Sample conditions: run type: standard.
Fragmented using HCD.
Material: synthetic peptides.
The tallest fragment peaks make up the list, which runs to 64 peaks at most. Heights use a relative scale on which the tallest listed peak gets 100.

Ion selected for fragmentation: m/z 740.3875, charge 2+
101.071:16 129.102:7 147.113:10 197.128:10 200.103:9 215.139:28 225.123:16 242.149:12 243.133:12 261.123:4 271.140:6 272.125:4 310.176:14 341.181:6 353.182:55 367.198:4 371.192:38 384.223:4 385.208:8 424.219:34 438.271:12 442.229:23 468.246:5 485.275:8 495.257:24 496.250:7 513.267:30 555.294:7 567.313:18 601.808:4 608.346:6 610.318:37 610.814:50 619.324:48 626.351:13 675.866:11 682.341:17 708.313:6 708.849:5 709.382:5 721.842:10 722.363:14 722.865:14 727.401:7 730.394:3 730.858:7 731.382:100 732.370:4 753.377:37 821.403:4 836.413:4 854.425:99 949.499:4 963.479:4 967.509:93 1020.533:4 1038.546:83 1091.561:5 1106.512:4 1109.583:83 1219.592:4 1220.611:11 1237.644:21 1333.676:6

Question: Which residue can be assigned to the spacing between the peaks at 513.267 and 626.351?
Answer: Measured gap 113.084 versus residue mass 113.084: a match to leucine or isoleucine (L/I).

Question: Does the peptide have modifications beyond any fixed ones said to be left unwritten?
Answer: No, nothing to report.

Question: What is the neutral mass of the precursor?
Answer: Evaluating 2 × (m/z − 1.00728) gives 1478.760 Da.

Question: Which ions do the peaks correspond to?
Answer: y1 +K 147.113, y2 +Y 310.176, y3 +K 438.271, y4 +E 567.313, y5 +D 682.341, y6 +A 753.377, y7 +T 854.425, y8 +L 967.509, y9 +A 1038.546, y10 +A 1109.583, y10(2+) 555.294, y11 +Q 1237.644, y11(2+) 619.324, y12(2+) +L 675.866, b2 +EL 243.133, b3 +Q 371.192, b4 +A 442.229, b5 +A 513.267, b6 +L 626.351, b7 +T 727.401, y1-18 129.102, y7-18 836.413, y8-18 949.499, y9-18 1020.533, y11-17 1220.611, y11-18(2+) 610.318, y11-17(2+) 610.814, b2-18 225.123, b3-18 353.182, b4-18 424.219, b5-18 495.257, b7-18 709.382, a2 215.139, a5 485.275, parent-18(2+) 731.382, int QA 200.103, int LQ 242.149, int QAA 271.140, int LQAA 384.223, imm. Q 101.071

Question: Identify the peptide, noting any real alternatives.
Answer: ELQAALTADEKYK
Conf.: confident, 99%

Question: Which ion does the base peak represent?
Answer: m/z 731.382 is parent-18(2+): the whole peptide after loss of water.

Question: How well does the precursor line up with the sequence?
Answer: Calculation gives m/z 740.3881, hence an error of -0.8 ppm.

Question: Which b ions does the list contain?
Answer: b2, b3, b4, b5, b6 and b7.

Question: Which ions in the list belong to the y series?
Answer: y1, y2, y3, y4, y5, y6, y7, y8, y9, y10, y11 and y12.